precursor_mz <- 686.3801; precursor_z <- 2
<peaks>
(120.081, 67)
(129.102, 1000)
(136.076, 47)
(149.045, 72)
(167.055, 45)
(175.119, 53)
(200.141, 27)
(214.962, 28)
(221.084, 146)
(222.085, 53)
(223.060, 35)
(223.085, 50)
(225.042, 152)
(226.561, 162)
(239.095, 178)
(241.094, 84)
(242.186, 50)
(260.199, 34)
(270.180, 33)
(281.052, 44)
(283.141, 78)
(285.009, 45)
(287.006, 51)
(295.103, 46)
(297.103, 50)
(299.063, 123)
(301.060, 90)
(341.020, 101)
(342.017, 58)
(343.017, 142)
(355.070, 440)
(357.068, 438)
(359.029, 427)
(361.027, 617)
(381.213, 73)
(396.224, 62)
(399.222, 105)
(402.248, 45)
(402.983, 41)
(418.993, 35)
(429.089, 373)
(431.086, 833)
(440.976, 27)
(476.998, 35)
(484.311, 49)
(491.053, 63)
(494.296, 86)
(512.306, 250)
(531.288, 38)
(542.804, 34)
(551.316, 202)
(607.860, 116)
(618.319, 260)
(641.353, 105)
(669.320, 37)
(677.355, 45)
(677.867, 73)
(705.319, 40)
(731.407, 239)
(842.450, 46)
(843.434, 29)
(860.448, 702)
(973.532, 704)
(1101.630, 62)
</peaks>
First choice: (+27.99)-EIKIEISELNR
Assignment confidence: 70%
Ion assignments: 973.532: y8 | 860.448: y7 | 618.319: y5 | 512.306: b4 | 731.407: y6 | 551.316: y9++ | 607.860: y10++ | 399.222: b3 | 641.353: b5 | 494.296: b4-H2O | 677.867: precursor-NH3++ | 381.213: b3-H2O | 1101.630: y9 | 175.119: y1 | 484.311: a4 | 842.450: y7-H2O | 402.248: y3 | 531.288: y4 | 542.804: y9-NH3++ | 843.434: y7-NH3

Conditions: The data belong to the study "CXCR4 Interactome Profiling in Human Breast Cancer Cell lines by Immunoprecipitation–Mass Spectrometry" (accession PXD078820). Organism: Homo sapiens. The study maps proteins interacting with the chemokine receptor CXCR4 in human breast cancer cell lines by immunoprecipitation–mass spectrometry. CXCR4 pull-downs were done in MDA-MB-231 cells (control, wild-type CXCR4 overexpression, Δ242–248 CXCR4 overexpression) and HCC70 cells (control, wild-type CXCR4 overexpression), each with matched IgG control pull-downs. The sample: material: breast cancer cells; treatment: IgG control immunoprecipitation. enzyme=trypsin. Data were collected with HCD fragmentation on Q Exactive HF.